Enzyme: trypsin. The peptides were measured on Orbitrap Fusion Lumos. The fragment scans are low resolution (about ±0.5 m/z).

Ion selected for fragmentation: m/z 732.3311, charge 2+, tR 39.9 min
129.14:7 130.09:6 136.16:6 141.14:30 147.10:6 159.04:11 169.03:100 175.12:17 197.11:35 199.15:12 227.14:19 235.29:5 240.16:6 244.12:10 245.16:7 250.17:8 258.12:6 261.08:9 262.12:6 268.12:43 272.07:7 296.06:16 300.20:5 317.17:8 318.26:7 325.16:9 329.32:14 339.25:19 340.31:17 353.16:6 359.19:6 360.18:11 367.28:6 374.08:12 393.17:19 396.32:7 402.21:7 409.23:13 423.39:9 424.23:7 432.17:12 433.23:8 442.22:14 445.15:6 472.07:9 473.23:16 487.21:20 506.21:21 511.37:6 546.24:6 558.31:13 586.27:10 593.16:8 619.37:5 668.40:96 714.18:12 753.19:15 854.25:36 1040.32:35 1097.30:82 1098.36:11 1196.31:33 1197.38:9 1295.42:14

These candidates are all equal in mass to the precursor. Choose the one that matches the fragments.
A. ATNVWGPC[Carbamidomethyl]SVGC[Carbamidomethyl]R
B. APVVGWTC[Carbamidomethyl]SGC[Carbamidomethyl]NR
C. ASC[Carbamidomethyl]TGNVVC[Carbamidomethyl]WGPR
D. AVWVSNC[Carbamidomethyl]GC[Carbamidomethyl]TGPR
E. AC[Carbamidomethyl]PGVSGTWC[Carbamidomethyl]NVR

B

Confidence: 0.99
Annotation:
- a2, 141.14
- imm. W, 159.04
- b2, 169.03
- y1, 175.12
- a3, 240.16
- b3-H2O, 250.17
- b3, 268.12
- y2-NH3, 272.07
- a4, 339.25
- b4, 367.28
- a5, 396.32
- b5, 424.23
- y3-NH3, 432.17
- y4, 506.21
- y5, 593.16
- y6, 753.19
- y7, 854.25
- y8, 1040.32
- y9, 1097.30
- y9 13C, 1098.36
- y10, 1196.31
- y10 13C, 1197.38
- y11, 1295.42